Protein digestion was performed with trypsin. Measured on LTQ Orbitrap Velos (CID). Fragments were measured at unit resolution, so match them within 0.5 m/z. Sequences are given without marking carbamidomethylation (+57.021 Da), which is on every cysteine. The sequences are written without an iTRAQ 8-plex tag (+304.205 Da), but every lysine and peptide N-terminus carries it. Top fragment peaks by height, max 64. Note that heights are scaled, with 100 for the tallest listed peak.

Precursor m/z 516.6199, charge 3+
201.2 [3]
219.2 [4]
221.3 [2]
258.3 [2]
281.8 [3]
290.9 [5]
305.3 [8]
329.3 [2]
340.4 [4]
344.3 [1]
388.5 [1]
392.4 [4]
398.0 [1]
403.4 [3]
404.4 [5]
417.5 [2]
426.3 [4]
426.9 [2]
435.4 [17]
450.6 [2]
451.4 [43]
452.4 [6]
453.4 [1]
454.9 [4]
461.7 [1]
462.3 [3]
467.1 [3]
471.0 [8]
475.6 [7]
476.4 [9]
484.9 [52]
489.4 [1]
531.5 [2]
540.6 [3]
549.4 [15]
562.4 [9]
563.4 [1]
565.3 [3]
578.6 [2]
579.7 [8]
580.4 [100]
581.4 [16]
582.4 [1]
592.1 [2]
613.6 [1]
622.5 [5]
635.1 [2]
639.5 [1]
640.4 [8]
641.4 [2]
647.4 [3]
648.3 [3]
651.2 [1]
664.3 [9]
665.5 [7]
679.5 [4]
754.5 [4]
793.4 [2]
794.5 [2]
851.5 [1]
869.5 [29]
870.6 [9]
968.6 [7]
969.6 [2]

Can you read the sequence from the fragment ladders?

The 3+ precursor ion, m/z 516.6199, has neutral mass 1546.838 Da.

y ladder, starting at 19.018 for water plus a proton, read from the C-terminus:
y1 451.4: +432.4 = K(+304.21)
y2 580.4: +129.0 = E
y3 679.5: +99.1 = V
y4 794.5: +115.0 = D
Between the last y ion and the whole peptide (MH+): 753.3 = an unread stretch

Series: b; read from: N-terminus; start: a proton (1.007):
b1 392.4: +391.4 = S with the terminal +304.21
b3 640.4: +248.0 = a gap (could be F + T, or M(+15.99) + T, in either order)
b4 754.5: +114.1 = N
b5 869.5: +115.0 = D
b6 968.6: +99.1 = V
Last b ion to MH+ minus water: 561.2 = a gap (could be E + K(+304.21), in either order)

So far the sequence reads S[248.0 Da]NDVEK, with masses in place of the unread parts.

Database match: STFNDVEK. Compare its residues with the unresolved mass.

248.0 Da is TF, whose residues add up to 248.116.
Whole peptide: calculated 1546.845 Da, measured 1546.838.

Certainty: 99%
Matched peaks:
* 451.4 = y1
* 580.4 = y2
* 290.9 = y2^2
* 679.5 = y3
* 340.4 = y3^2
* 794.5 = y4
* 454.9 = y5^2
* 392.4 = b1
* 640.4 = b3
* 754.5 = b4
* 869.5 = b5
* 435.4 = b5^2
* 968.6 = b6
* 484.9 = b6^2
* 549.4 = b7^2
* 562.4 = y2-H2O
* 622.5 = b3-H2O
* 452.4 = y1 M+1
* 563.4 = y2-H2O M+1
* 581.4 = y2 M+1
* 641.4 = b3 M+1
* 870.6 = b5 M+1
* 969.6 = b6 M+1